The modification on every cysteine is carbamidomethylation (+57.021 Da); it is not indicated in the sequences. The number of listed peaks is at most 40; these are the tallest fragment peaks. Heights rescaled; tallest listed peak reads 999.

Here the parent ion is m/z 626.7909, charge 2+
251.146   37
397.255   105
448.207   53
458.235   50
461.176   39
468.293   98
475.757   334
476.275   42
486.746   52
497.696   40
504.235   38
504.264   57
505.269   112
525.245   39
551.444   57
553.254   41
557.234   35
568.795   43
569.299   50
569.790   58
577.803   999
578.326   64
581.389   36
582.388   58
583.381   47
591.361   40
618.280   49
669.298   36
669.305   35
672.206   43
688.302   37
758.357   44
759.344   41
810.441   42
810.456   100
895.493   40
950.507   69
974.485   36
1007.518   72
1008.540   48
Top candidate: FGS[Phospho]ADNIAHLK [99%]
Formula: C52H82N15O19P
Calculated mass: 1251.5649 Da
Mass error: +1.9 ppm
Share of listed intensity explained: 61%
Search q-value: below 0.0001
Precursor neutral mass: 1251.567 Da
Residues the ladder does not order: G2-A4, D5-N6, H9-K11
Fragment matches:
251.146   37 = ?
397.255   105 = y3
448.207   53 = b9-H3PO4 2+
458.235   50 = ?
461.176   39 = ?
468.293   98 = y4
475.757   334 = y9-H3PO4 2+
476.275   42 = ?
486.746   52 = ?
497.696   40 = ?
504.235   38 = ?
504.264   57 = y10-H3PO4 2+
505.269   112 = ?
525.245   39 = ?
551.444   57 = ?
553.254   41 = y10 2+
557.234   35 = ?
568.795   43 = ?
569.299   50 = ?
569.790   58 = ?
577.803   999 = p-H3PO4 2+
578.326   64 = ?
581.389   36 = ?
582.388   58 = ?
583.381   47 = ?
591.361   40 = ?
618.280   49 = p-NH3 2+
669.298   36 = ?
669.305   35 = ?
672.206   43 = b6
688.302   37 = ?
758.357   44 = b8-H3PO4
759.344   41 = ?
810.441   42 = y7
810.456   100 = ?
895.493   40 = ?
950.507   69 = y9-H3PO4
974.485   36 = ?
1007.518   72 = y10-H3PO4
1008.540   48 = ?

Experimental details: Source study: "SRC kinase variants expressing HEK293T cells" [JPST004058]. Sample species: Homo sapiens. Conditions of this sample: strain: HEK293T; material: cell lysate; extract: TiO2 phosphopeptide enrichment. Digest: trypsin.